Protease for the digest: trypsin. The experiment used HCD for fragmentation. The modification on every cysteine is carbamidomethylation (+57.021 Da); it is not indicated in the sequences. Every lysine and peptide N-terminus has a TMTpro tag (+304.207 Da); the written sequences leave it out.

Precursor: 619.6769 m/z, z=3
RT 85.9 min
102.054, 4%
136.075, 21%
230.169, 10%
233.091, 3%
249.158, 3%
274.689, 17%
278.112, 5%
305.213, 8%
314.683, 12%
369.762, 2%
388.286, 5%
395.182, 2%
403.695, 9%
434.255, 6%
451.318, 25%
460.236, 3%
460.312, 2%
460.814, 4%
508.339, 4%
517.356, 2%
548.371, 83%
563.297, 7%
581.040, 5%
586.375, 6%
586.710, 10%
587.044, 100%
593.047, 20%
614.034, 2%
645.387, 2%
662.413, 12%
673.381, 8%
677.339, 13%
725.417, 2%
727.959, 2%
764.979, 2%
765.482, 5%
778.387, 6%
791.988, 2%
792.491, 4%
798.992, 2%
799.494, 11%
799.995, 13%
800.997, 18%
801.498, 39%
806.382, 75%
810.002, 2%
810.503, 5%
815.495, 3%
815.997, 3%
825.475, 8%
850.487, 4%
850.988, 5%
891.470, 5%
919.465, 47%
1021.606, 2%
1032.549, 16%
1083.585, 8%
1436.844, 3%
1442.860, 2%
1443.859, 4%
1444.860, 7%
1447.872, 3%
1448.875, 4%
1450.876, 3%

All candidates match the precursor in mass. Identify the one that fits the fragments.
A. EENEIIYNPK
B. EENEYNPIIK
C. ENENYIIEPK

It is A, EENEIIYNPK.

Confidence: 99%
Assignments: 102.05 (E immonium); 136.08 (Y immonium); 274.69 (y2++); 278.11 (internal YN); 305.21 (intact tag); 434.26 (b1); 451.32 (y1); 548.37 (y2); 563.30 (b2); 645.39 (y3-NH3); 662.41 (y3); 677.34 (b3); 778.39 (a4); 806.38 (b4); 825.48 (y4); 891.47 (a5); 919.47 (b5); 1032.55 (b6)